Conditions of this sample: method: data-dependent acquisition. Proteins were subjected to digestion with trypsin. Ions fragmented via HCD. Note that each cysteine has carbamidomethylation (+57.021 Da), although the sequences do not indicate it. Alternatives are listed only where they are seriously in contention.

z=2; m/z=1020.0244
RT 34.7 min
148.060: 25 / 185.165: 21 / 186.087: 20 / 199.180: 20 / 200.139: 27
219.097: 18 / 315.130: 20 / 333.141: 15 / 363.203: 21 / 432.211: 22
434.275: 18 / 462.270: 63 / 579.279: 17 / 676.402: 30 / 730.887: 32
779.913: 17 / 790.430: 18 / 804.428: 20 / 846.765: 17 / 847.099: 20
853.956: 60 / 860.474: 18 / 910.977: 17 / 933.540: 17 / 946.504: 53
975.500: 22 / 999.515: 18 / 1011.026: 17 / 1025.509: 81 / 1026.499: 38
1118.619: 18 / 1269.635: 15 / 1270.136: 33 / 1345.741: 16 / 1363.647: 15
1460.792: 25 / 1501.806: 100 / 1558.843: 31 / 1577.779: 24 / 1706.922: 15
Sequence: KAYVTLKEGQNLDFVGGAE (prob. 0.99)
Molecular formula: C91H143N23O30
Error: -1.4 ppm
Matched intensity: 57%
Cleavages seen: 12 of 18
Neutral mass: 2038.034 Da
Fragment ions: 148.060 -> y1, 186.087 -> int(GQ), 200.139 -> b2, 219.097 -> y2, 315.130 -> y4-H2O, 333.141 -> y4, 363.203 -> b3, 432.211 -> y5, 434.275 -> a4, 462.270 -> b4, 579.279 -> y6, 676.402 -> b6, 730.887 -> b13 2+, 804.428 -> b14 2+, 853.956 -> b15 2+, 910.977 -> b17 2+, 933.540 -> b8, 946.504 -> b18 2+, 1011.026 -> precursor-H2O 2+, 1118.619 -> b10, 1345.741 -> b12, 1363.647 -> y13, 1460.792 -> b13, 1577.779 -> y15, 1706.922 -> b15